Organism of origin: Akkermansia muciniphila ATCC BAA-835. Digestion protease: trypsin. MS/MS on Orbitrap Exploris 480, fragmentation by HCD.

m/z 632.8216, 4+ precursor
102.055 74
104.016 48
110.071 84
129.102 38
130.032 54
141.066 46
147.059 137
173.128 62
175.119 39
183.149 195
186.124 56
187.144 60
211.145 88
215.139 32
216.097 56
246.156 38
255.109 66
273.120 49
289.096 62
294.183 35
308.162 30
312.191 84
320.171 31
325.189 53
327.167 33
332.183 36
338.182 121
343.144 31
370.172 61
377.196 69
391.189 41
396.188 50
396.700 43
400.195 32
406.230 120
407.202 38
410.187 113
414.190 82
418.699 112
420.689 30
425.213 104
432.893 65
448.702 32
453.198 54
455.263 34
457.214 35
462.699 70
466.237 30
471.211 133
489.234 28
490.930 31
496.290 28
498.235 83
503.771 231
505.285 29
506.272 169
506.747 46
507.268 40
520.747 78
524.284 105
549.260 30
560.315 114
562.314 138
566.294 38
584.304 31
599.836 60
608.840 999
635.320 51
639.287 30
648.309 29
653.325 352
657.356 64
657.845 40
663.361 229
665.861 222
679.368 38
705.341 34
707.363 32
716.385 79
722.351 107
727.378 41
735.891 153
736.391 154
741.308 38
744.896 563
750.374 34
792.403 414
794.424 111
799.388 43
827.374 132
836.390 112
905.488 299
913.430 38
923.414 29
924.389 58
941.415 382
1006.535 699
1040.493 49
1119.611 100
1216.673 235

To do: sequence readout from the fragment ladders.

The 4+ precursor at m/z 632.8216 corresponds to a neutral mass of 2527.257 Da.

y-ion series, C-terminus onward, starting at 19.018 (water plus a proton):
y1 175.119: +156.101 = R
y2 246.156: +71.037 = A
y3 377.196: +131.040 = M
y5 562.314: +185.118 = a gap, perhaps G + K
y6 663.361: +101.047 = T
y7 792.403: +129.042 = E
y8 905.488: +113.085 = L/I
y9 1006.535: +101.047 = T
y10 1119.611: +113.076 = L/I
y11 1216.673: +97.062 = P
Spacing between the final y ion and MH+: 1311.59 = unidentified residues

The b ions, taken from the N-terminus, build up from a proton (1.007):
b? 338.182: +337.175 = unidentified residues
b? 425.213: +87.031 = S
b? 524.284: +99.071 = V
b? 653.325: +129.041 = E
b? 827.374: +174.049 = a gap, perhaps A + C, or S + S
b? 941.415: +114.041 = N
b? 1040.493: +99.078 = V

Between the cleavages of b 1040.493 and y 1216.673, by the precursor mass: 272.11 = unidentified residues

What the steps support is {337.175}SVE{174.049}NV{272.11}PLTLET{185.118}MAR; they leave the rest open. Any L could be I.

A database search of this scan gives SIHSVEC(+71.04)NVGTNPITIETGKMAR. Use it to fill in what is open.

- SIH: calculated 337.175, observed 337.175
- C(+71.04): calculated 174.046, observed 174.049
- GTN: calculated 272.112, observed 272.11
- GK: calculated 185.116, observed 185.118
Calculated mass 2527.252 Da; observed 2527.257 Da.

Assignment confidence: high
Fragment matches: {"imm E": 102.06, "imm H": 110.07, "a2": 173.13, "y1": 175.12, "internal PI-CO": 183.15, "internal GK": 186.12, "internal IT-CO": 187.14, "internal PI": 211.15, "internal IT": 215.14, "internal TN": 216.10, "y2": 246.16, "internal GTN-H2O": 255.11, "internal GTN": 273.12, "internal C(+71.04)N": 289.10, "internal PIT-H2O": 294.18, "internal PIT": 312.19, "b3-H2O": 320.17, "internal NPI": 325.19, "b6²⁺": 327.17, "y6²⁺": 332.18, "b3": 338.18, "internal GTNP": 370.17, "y3": 377.20, "y11³⁺": 406.23, "b4-H2O": 407.20, "b7²⁺": 414.19, "b4": 425.21, "b8-NH3²⁺": 462.70, "b8²⁺": 471.21, "a5": 496.29, "y9²⁺": 503.77, "b5-H2O": 506.27, "b9²⁺": 520.75, "b5": 524.28, "b10²⁺": 549.26, "y10²⁺": 560.32, "y5": 562.31, "y11-H2O²⁺": 599.84, "y11²⁺": 608.84, "b6-H2O": 635.32, "b6": 653.33, "y6": 663.36, "y12²⁺": 665.86, "y13²⁺": 716.39, "y14-H2O²⁺": 735.89, "y14-H2O²⁺ isotope": 736.39, "y14²⁺": 744.90, "y7": 792.40, "y15²⁺": 794.42, "b7": 827.37, "y8": 905.49, "b8-NH3": 924.39, "b8": 941.42, "y9": 1006.54, "b9": 1040.49, "y10": 1119.61, "y11": 1216.67}